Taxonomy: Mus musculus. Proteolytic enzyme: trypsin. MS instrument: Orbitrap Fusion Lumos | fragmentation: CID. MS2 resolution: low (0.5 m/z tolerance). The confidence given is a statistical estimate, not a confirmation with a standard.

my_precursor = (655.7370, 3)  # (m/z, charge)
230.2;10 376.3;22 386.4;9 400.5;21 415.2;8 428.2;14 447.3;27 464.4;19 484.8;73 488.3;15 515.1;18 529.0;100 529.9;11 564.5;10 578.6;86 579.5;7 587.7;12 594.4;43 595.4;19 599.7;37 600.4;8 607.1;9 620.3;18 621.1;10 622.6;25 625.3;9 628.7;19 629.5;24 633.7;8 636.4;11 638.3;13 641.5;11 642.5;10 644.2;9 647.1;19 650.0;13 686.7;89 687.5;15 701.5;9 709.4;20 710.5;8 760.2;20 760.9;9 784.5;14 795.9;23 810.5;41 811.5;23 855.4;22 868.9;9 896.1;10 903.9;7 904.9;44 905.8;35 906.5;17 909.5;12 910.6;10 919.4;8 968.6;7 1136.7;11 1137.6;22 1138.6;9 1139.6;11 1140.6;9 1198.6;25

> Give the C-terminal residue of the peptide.
K, lysine.

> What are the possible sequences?
* (tmt)-K(tmt)LVQEVTDFAK(tmt) 99%

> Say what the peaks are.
{"376.3": "y1+", "400.5": "b3++", "447.3": "y2+", "464.4": "b4++", "529.0": "b5++", "578.6": "b6++", "594.4": "y3+", "595.4": "y3+ 13C", "633.7": "y9++", "650.0": "p-H2O+++", "686.7": "b8++", "709.4": "y4+", "710.5": "y4+ 13C", "760.2": "b9++", "795.9": "b10++", "810.5": "y5+", "811.5": "y5+ 13C", "909.5": "y6+"}